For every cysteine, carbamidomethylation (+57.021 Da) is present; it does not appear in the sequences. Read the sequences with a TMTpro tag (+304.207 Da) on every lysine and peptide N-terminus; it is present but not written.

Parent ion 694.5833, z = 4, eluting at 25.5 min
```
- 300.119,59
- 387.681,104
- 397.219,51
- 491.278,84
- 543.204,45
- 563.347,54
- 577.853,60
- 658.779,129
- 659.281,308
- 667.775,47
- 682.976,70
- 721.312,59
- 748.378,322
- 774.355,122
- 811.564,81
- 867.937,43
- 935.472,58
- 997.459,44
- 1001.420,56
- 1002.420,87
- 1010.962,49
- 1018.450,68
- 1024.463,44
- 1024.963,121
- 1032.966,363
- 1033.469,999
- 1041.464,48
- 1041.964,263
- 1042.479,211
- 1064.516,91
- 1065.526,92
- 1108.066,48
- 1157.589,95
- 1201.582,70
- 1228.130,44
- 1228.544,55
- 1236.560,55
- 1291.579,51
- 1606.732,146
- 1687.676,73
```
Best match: KGDVEGSQSQDEGEGSGESER
Estimated confidence: 0.90
Modifications: only the fixed ones; Elemental formula: C98[13C]14H181N29[15N]4O48; Monoisotopic mass: 2774.3088 Da; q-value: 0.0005; Protein match: Structural maintenance of chromosomes protein 3 (SMC3, Q9UQE7); Protein positions: 1059-1079; Protein's organism: Homo sapiens
Annotated peaks:
```
- 300.119,59 "n/a"
- 387.681,104 "n/a"
- 397.219,51 "n/a"
- 491.278,84 "n/a"
- 543.204,45 "n/a"
- 563.347,54 "n/a"
- 577.853,60 "c_5(2+)"
- 658.779,129 "n/a"
- 659.281,308 "n/a"
- 667.775,47 "n/a"
- 682.976,70 "n/a"
- 721.312,59 "y_7"
- 748.378,322 "n/a"
- 774.355,122 "n/a"
- 811.564,81 "c_2"
- 867.937,43 "n/a"
- 935.472,58 "n/a"
- 997.459,44 "n/a"
- 1001.420,56 "n/a"
- 1002.420,87 "n/a"
- 1010.962,49 "n/a"
- 1018.450,68 "n/a"
- 1024.463,44 "n/a"
- 1024.963,121 "n/a"
- 1032.966,363 "n/a"
- 1033.469,999 "n/a"
- 1041.464,48 "n/a"
- 1041.964,263 "n/a"
- 1042.479,211 "n/a"
- 1064.516,91 "n/a"
- 1065.526,92 "n/a"
- 1108.066,48 "n/a"
- 1157.589,95 "n/a"
- 1201.582,70 "c_18(2+)"
- 1228.130,44 "n/a"
- 1228.544,55 "n/a"
- 1236.560,55 "n/a"
- 1291.579,51 "n/a"
- 1606.732,146 "n/a"
- 1687.676,73 "n/a"
```

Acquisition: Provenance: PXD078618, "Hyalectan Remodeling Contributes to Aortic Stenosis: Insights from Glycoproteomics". The sample originates from Homo sapiens. Sample conditions: material: aortic valve leaflet; extract: guanidine HCl extract, glycopeptide enriched (HILIC-Z); multiplexed groups: control valve, noncalcified and calcified regions of diseased valve, pooled reference. Peptides were produced with trypsin as the protease. Peptides were fragmented with EThcD and the spectra were recorded on Orbitrap Ascend.